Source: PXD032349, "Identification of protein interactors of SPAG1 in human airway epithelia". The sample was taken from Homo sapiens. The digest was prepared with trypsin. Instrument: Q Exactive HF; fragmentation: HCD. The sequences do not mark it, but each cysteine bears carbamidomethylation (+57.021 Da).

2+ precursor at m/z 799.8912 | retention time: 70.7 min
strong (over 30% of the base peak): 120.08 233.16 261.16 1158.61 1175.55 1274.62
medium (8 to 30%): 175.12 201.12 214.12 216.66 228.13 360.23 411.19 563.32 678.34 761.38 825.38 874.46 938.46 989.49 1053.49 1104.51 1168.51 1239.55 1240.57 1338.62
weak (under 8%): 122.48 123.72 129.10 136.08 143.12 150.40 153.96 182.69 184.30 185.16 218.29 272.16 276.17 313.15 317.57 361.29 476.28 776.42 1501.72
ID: FLVADDIM[+15.9949]DSSLTR - 99%
Mods: oxidation on M8 | Molecular formula: C68H111N17O25S | Precursor mass error: +1.3 ppm | Share of listed intensity explained: 76% | Backbone bonds with an ion: 11 of 13 | Protein's organism: Homo sapiens | Termini: one end was not made by the enzyme | Stretches of unproven order: F1-L2, S11-L12
Annotation: [(175.12, "y(1)"), (276.17, "y(2)"), (476.28, "y(4)"), (563.32, "y(5)"), (678.34, "y(6)"), (825.38, "y(7)"), (938.46, "y(8)"), (1053.49, "y(9)"), (1168.51, "y(10)"), (1239.55, "y(11)"), (1338.62, "y(12)"), (261.16, "b(2)"), (360.23, "b(3)"), (761.38, "y(7)-64"), (874.46, "y(8)-64"), (989.49, "y(9)-64"), (1104.51, "y(10)-64"), (1175.55, "y(11)-64"), (1274.62, "y(12)-64"), (233.16, "a(2)"), (201.12, "internal-SL"), (120.08, "imm F")]